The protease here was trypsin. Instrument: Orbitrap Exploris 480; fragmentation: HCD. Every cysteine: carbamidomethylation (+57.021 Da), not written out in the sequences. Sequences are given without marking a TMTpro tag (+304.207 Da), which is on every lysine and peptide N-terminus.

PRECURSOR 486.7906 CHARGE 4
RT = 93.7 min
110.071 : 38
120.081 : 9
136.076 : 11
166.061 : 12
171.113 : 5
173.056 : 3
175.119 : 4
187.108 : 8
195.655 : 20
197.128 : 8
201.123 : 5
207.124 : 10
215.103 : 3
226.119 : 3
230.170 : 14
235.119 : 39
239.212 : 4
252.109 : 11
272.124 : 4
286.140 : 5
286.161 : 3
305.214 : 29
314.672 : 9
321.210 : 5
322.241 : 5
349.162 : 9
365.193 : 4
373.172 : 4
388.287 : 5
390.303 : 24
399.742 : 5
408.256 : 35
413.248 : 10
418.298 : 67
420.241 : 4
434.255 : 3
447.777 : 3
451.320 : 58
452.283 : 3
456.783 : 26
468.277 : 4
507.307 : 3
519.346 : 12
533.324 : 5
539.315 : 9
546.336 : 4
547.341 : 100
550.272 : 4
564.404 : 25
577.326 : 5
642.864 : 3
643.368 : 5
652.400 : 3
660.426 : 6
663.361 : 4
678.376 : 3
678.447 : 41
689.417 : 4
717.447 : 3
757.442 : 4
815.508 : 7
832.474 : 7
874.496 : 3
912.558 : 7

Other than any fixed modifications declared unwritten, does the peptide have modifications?
Negative.

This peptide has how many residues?
A total of 12 residues.

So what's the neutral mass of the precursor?
(m/z − 1.00728) × 4 = 1943.133 Da.

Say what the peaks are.
  110.071 imm H
  171.113 int. LG
  173.056 int. GD
  187.108 int. DV-CO
  201.123 int. VT
  207.124 int. PH-CO
  215.103 int. DV
  235.119 int. PH
  252.109 int. HN
  272.124 int. GDV
  286.140 int. LGD
  305.214 whole tag
  349.162 int. PHN
  365.193 int. HNI
  373.172 int. GDVT
  390.303 a1
  399.742 y4-NH3++
  408.256 y4++
  418.298 b1
  451.320 y1
  456.783 y5++
  507.307 y6++
  519.346 a2
  547.341 b2
  564.404 y2
  642.864 y9++
  643.368 y9++ isotope
  660.426 b3
  678.447 y3
  717.447 b4
  815.508 y4
  832.474 b5
  912.558 y5

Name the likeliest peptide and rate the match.
IELGDVTPHNIK
Reliability: confident

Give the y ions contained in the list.
y1, y2, y3, y4, y5, y6 and y9.

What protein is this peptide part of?
N-alpha-acetyltransferase 50 (NAA50, Q9GZZ1), residues 6 to 17.